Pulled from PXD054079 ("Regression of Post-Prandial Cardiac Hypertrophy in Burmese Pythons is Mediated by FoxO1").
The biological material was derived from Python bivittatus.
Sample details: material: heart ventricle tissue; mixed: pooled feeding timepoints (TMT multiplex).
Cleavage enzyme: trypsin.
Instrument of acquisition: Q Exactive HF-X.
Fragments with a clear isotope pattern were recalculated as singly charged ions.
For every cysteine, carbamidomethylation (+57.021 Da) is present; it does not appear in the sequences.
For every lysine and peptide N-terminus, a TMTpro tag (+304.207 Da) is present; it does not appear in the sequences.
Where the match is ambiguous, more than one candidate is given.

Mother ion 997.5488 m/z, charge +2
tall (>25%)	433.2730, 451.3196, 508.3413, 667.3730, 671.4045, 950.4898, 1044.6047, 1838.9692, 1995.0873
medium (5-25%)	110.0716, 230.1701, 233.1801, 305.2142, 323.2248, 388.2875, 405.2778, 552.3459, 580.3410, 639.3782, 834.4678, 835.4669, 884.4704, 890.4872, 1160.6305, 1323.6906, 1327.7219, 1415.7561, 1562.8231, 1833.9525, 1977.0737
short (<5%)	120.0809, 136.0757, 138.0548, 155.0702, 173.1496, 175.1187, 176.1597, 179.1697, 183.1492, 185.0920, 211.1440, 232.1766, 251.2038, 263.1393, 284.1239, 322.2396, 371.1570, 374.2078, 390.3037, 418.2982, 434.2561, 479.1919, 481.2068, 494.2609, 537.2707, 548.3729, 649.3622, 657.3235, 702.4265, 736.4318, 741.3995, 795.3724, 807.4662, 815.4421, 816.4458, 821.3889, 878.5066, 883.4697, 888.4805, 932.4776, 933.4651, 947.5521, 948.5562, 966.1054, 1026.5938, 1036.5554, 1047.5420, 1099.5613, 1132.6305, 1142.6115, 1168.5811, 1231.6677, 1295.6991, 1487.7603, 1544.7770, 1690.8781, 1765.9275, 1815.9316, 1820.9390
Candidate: QFSPADPLYYGK
Confidence: confident, 99%
Modifications: only the fixed ones | Molecular formula: C82[13C]14H142N16[15N]4O25 | Precursor mass error: +1.2 ppm | Backbone bonds with an ion: 10 of 11 | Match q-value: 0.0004 | Protein's organism: Python bivittatus | Observed mass: 1993.083 Da | Residues whose order the peaks leave open: P4-A5
Explained peaks: immonium F = 120.08; immonium Y = 136.08; int PL-CO = 183.15; int SP = 185.09; int PL = 211.14; int PAD = 284.12; whole tag = 305.21; int SPAD = 371.16; int PLY = 374.21; a1 = 405.28; b1 = 433.27; y1 = 451.32; int PADPL = 494.26; y2 = 508.34; int PLYY = 537.27; a2 = 552.35; b2 = 580.34; a3 = 639.38; b3-H2O = 649.36; int PADPLY = 657.32; b3 = 667.37; y3 = 671.40; a5 = 807.47; y4 = 834.47; b5 = 835.47; b6-H2O = 932.48; b6-NH3 = 933.47; y5 = 947.55; y5 13C = 948.56; b6 = 950.49; y6 = 1044.60; b7 = 1047.54; a8 = 1132.63; b8-H2O = 1142.61; b8 = 1160.63; a9 = 1295.70; b9 = 1323.69; y9 = 1327.72